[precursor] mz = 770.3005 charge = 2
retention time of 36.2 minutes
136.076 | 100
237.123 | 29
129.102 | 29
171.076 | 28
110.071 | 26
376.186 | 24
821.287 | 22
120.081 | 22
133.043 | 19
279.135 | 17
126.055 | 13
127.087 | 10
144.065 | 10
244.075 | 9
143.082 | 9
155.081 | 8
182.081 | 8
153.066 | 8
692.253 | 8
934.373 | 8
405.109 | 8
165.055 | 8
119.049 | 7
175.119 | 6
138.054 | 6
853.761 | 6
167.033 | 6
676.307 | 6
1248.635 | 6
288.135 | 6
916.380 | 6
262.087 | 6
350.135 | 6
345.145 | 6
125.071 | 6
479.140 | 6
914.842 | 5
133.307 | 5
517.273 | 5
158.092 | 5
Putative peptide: KC[Carbamidomethyl]QC[Carbamidomethyl]DELC[Carbamidomethyl]TYY [good]
Molecular formula: C63H94N16O23S3
Calculated monoisotopic mass: 1538.5840 Da
Mass error: +1.6 ppm
Matched intensity: 35%
Neutral mass: 1538.586 Da
Residues the ladder does not order: K1-D5, C8-T9
Matched peaks: 133.043 immonium C(cam) | 136.076 immonium Y | 182.081 y1 | 345.145 y2 | 405.109 internal C[Carbamidomethyl]DE | 692.253 b5 | 821.287 b6 | 916.380 b7-H2O | 934.373 b7

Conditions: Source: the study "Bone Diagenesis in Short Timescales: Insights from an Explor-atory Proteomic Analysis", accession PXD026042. The sample was prepared from Rattus rattus. Sample details: material: limb bone; extract: acid-insoluble guanidine hydrochloride extract. The digesting enzyme was trypsin. The measurements were made on Q Exactive HF.